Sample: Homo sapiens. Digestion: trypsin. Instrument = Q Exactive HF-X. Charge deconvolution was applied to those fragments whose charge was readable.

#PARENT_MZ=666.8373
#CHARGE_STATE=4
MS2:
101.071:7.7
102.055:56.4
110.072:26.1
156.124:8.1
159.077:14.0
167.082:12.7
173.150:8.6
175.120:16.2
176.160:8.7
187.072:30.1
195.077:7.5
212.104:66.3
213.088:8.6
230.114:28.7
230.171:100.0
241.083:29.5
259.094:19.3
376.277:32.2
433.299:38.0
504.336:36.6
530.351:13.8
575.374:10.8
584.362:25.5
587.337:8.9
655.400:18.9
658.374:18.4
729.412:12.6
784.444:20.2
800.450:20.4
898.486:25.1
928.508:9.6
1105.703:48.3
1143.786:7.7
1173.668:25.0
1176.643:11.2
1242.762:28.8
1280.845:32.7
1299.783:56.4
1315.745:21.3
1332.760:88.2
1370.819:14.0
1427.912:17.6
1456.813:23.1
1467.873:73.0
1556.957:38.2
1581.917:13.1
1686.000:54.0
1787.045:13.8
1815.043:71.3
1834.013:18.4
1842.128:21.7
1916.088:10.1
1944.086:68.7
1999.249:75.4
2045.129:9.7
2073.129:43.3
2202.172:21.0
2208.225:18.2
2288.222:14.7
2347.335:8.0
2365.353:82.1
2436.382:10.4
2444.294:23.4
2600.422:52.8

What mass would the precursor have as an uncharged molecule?
2663.320 Da, found by subtracting 1.00728 from the m/z and multiplying the difference by 4.

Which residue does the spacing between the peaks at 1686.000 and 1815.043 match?
The interval measures 129.043 and matches glutamate (E), residue mass 129.043.

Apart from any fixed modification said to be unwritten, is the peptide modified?
Yes, the peptide carries a TMT 6/10/11-plex tag on the N-terminus, a TMT 6/10/11-plex tag on K1 and a TMT 6/10/11-plex tag on K2.

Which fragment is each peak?
imm(Q)	101.071
imm(E)	102.055
imm(H)	110.072
y2-H2O	187.072
whole tag	230.171
b4	1143.786
b5	1280.845
b6	1427.912
b7	1556.957
b8	1686.000
a9	1787.045
b9	1815.043
a10	1916.088
b10	1944.086
a11	2045.129
b11	2073.129
b12	2202.172

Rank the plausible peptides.
(tmt)-K(tmt)K(tmt)QAHFEEEEEEEEEG (confident)

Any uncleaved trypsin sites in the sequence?
2, on the C-terminal side of K1 and K2.

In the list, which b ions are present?
b4, b5, b6, b7, b8, b9, b10, b11 and b12.

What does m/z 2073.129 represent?
That's b11 at m/z 2073.129, in other words the first 11 residues (KKQAHFEEEEE), charge 1+.

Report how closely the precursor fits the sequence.
The calculated m/z comes out at 666.8366, for an error of +1.1 ppm.